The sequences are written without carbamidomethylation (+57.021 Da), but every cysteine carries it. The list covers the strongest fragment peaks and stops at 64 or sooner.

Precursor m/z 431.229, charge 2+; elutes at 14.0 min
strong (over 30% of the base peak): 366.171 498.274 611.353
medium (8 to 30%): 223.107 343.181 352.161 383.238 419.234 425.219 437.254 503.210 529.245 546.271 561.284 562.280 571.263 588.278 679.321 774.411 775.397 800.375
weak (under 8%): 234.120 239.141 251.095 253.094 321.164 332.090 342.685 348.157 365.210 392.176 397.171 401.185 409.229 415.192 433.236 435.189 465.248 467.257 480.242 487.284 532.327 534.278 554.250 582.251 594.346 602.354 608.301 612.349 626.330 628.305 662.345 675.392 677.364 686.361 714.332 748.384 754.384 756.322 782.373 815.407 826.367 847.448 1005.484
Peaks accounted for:
383.238: y3+
498.274: y4+
611.353: y5+
774.411: y6+
223.107: a2+
352.161: internal-DHV
465.248: internal-IDHV
Candidates, best first:
1) SYIDHVK 95%
Modifications: none
Elemental formula: C39H60N10O12
Cleavages seen: 4 of 6
Taxon: Flavobacterium johnsoniae
Neutral mass: 860.443 Da
Residues whose order the peaks leave open: H5-K7

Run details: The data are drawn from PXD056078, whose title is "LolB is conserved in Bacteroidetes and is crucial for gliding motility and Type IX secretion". Sampled organism(s): Flavobacterium johnsoniae. Digestion of the proteins employed trypsin. Mass spectrometer: timsTOF Pro.